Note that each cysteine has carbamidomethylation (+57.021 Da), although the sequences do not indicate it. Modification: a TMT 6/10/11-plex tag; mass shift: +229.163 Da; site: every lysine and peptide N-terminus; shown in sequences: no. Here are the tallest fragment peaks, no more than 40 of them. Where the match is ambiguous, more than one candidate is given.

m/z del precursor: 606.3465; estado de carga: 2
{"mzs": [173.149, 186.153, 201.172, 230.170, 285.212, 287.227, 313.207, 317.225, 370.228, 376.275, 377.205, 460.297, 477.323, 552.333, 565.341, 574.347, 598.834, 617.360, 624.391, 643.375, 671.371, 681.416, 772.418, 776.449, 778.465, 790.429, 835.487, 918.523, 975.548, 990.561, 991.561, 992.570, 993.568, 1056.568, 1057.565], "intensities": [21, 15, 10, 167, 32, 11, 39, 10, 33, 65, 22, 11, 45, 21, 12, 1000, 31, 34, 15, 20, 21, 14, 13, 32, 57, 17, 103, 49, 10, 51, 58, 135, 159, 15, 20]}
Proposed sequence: M[+15.9949]GPGFTK, probability 0.90
Mass error: -0.1 ppm
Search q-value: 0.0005
From protein: Prostaglandin G/H synthase 1 (Ptgs1, Q63921)
Residues: 218-224
Measured neutral mass: 1210.678 Da
Stretches of unproven order: none
Assignments:
y1+ 376.275
y2+ 477.323
y3+ 624.391
y4+ 681.416
y5+ 778.465
y6+ 835.487
b1+ 377.205
y2-NH3+ 460.297
b2-CH4SO+ 370.228
b5-CH4SO+ 671.371
b6-CH4SO+ 772.418
parent-CH4SO++ 574.347
tag ion 230.170

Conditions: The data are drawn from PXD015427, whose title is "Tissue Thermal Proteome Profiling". The sample material stems from Rattus norvegicus. Peptides were produced with trypsin as the protease. How were the spectra acquired? On Q Exactive, using HCD.